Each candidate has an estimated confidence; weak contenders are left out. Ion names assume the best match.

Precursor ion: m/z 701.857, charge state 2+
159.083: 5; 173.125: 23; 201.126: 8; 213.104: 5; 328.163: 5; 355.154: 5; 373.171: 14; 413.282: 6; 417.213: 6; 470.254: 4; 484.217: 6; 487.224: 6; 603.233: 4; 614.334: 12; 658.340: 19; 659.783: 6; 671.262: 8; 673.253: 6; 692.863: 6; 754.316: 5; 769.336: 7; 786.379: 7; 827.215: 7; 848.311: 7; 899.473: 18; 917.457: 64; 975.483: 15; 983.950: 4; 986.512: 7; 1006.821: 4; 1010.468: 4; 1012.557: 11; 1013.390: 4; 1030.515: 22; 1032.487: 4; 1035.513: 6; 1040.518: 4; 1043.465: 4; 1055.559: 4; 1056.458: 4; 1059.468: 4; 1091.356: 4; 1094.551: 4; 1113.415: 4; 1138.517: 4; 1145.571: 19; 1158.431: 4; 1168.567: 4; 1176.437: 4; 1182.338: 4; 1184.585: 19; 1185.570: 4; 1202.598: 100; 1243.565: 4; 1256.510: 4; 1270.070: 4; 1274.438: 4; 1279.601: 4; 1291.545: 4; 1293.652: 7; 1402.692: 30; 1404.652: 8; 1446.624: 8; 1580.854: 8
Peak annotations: y11 at 1202.598, y8 at 917.457, precursor at 1402.692, a2 at 173.125, y9 at 1030.515, y11-18 at 1184.585, y10 at 1145.571, y8-18 at 899.473, b4 at 373.171, y9-18 at 1012.557, b2 at 201.126, b9 at 986.512, y7-17 at 786.379, precursor-18^2+ at 692.863, y4 at 417.213, b4-18 at 355.154, y11-17 at 1185.570
Candidate: TVGDINTERPGML
Confidence: 0.90
PTMs: none; Calculated monoisotopic mass: 1401.6922 Da; Intensity explained: 58%; Backbone bonds with an ion: 5 of 12; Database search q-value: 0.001; Protein match: Acyl-CoA-binding protein (DBI, P07108); Location: 36-48; Species: Homo sapiens; Residues the ladder does not order: T1-V2, N6-R9, P10-L13

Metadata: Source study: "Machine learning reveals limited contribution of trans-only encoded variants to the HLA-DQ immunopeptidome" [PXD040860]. The sample was taken from Homo sapiens. Sample conditions: run type: fraction series; strain: IHW09093; material: HLA-homozygous B lymphoblastoid cells; medium: RPMI with 15% fetal bovine serum and sodium pyruvate; extract: HLA-DQ-bound peptides (SPVL3 antibody affinity eluate); fraction: RP-HPLC fraction 20. The workflow contained no protease digestion step. The instrument in this experiment was TripleTOF 5600.